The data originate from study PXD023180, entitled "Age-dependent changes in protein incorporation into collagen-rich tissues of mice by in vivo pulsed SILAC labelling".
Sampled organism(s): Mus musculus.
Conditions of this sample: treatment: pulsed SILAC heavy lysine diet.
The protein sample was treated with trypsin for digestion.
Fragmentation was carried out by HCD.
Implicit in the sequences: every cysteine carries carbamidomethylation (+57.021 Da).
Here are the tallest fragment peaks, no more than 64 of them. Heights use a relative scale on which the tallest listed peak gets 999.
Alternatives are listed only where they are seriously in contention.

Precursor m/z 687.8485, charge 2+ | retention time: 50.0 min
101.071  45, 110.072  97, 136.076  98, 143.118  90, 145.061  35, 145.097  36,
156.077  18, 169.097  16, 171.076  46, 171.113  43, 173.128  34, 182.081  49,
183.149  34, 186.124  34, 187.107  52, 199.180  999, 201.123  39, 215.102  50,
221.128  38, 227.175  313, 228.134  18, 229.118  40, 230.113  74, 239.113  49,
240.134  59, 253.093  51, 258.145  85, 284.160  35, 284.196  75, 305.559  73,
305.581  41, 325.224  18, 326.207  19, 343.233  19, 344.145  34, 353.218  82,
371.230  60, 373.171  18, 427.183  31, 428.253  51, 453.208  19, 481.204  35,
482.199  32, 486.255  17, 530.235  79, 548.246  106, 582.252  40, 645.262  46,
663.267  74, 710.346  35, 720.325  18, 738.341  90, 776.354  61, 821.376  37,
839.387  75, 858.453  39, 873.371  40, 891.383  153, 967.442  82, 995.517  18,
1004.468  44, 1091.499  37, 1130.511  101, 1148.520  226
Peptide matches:
#1 LLGSIDIDHTQY (0.50)
#2 LLGSLDIDHTQY (0.50)
Fragment annotation (top candidate): 101.071 (imm(Q)), 110.072 (imm(H)), 136.076 (imm(Y)), 143.118 (internal-LG-CO), 145.061 (internal-GS), 171.113 (internal-LG), 173.128 (internal-SI-CO), 182.081 (y1), 199.180 (a2), 201.123 (internal-SI), 227.175 (b2), 229.118 (internal-ID), 230.113 (internal-TQ), 239.113 (internal-HT), 240.134 (internal-LGS-H2O), 253.093 (internal-DH), 258.145 (internal-LGS), 284.196 (b3), 343.233 (a4), 344.145 (internal-DID), 353.218 (b4-H2O), 371.230 (b4), 373.171 (internal-GSID), 481.204 (internal-DIDH), 482.199 (internal-DHTQ), 530.235 (y4-H2O), 548.246 (y4), 645.262 (y5-H2O), 663.267 (y5), 776.354 (y6), 873.371 (y7-H2O), 891.383 (y7), 1004.468 (y8), 1091.499 (y9), 1130.511 (y10-H2O), 1148.520 (y10)